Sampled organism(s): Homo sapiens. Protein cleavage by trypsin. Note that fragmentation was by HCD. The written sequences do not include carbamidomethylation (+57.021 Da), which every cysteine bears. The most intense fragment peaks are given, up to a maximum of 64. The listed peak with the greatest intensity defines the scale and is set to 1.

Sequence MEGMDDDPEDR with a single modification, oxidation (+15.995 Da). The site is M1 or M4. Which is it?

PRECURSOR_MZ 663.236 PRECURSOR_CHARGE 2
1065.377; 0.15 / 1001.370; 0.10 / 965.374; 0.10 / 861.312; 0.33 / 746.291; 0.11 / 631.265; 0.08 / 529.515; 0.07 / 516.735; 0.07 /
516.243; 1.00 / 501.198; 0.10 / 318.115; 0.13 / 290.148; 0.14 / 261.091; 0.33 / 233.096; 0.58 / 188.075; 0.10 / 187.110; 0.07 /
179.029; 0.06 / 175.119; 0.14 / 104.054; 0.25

Checked against b2 at 261.091, b3 at 318.115 and y9 at 1065.377: M4 fits, no fit for M1. The modification is assigned to M4: MEGM[Oxidation]DDDPEDR.

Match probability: 99%
Identified fragments: 516.243 (y4), 233.096 (a2), 861.312 (y7), 261.091 (b2), 104.054 (imm M), 1065.377 (y9), 175.119 (y1), 290.148 (y2), 318.115 (b3), 746.291 (y6), 631.265 (y5)